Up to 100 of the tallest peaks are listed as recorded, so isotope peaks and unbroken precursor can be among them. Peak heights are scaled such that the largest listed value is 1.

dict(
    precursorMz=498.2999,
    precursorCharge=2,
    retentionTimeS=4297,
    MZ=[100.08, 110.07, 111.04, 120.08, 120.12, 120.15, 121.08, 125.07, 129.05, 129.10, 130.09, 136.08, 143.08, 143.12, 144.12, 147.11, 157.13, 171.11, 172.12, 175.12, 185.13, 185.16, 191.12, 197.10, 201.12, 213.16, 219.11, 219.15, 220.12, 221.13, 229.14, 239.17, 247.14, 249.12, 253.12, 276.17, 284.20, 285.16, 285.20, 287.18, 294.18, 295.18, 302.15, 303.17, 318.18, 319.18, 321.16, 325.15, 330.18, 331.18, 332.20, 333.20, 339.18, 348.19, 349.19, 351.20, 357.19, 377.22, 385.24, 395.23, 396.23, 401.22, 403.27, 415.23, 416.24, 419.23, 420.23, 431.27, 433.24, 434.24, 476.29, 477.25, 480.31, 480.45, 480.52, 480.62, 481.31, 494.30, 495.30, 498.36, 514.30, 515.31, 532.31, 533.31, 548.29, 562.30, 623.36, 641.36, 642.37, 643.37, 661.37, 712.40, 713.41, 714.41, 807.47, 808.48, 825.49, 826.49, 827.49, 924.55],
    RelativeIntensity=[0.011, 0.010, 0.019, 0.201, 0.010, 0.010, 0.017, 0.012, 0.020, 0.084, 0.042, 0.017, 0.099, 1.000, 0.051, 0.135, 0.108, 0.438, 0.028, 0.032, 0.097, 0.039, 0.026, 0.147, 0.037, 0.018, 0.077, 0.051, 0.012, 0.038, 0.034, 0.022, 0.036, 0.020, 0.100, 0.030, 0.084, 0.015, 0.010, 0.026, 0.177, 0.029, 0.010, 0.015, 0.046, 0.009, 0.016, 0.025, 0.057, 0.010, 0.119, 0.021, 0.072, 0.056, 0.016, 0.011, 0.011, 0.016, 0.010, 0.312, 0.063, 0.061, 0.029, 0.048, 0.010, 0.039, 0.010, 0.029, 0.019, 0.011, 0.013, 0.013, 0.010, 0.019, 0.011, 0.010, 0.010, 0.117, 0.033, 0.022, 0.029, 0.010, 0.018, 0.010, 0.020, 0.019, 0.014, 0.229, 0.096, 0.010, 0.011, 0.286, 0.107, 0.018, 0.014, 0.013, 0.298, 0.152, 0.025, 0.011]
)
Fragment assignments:
- y1+, 147.11
- y2+, 294.18
- y3+, 395.23
- y4+, 494.30
- y5+, 641.36
- y6+, 712.40
- y7+, 825.49
- y8+, 924.55
- b2+, 171.11
- b3+, 284.20
- y1-H2O+, 129.10
- y1-NH3+, 130.09
- y2-H2O+, 276.17
- y3-H2O+, 377.22
- y5-H2O+, 623.36
- y6-NH3++, 348.19
- y7-H2O+, 807.47
- a2+, 143.12
- internal-LA-CO, 157.13
- internal-LA, 185.13
- internal-VL-CO, 185.16
- internal-AF-CO, 191.12
- internal-VT, 201.12
- internal-VL, 213.16
- internal-AF, 219.11
- internal-FV-CO, 219.15
- internal-TF-CO, 221.13
- internal-FV, 247.14
- internal-TF, 249.12
- internal-AFV, 318.18
- internal-LAF, 332.20
- internal-AFVT, 419.23
- internal-VLAF, 431.27
- imm(F), 120.08
- imm(F) isotope, 121.08
- a2+ isotope, 144.12
- b2+ isotope, 172.12
- internal-AF isotope, 220.12
- b3+ isotope, 285.20
- y2+ isotope, 295.18
- internal-AFV isotope, 319.18
- internal-LAF isotope, 333.20
- y3+ isotope, 396.23
- internal-AFVT isotope, 420.23
- y4+ isotope, 495.30
- y5+ isotope, 642.37
- y5+ 2nd isotope, 643.37
- y6+ isotope, 713.41
- y6+ 2nd isotope, 714.41
- y7-H2O+ isotope, 808.48
- y7+ isotope, 826.49
- y7+ 2nd isotope, 827.49
Sequence: AVLAFVTFK
Probability correct: 99%
Molecular formula: C50H78N10O11
Monoisotopic mass: 994.5852 Da
Mass error: +0.1 ppm
Explained intensity: 80%
Protein: DNA-binding protein modulo (mod, P13469)
Observed mass: 994.585 Da
Residues the ladder does not order: none

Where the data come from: Sample: Drosophila melanogaster. Proteolytic enzyme: trypsin. MS2 spectra: HCD, acquired on Q Exactive.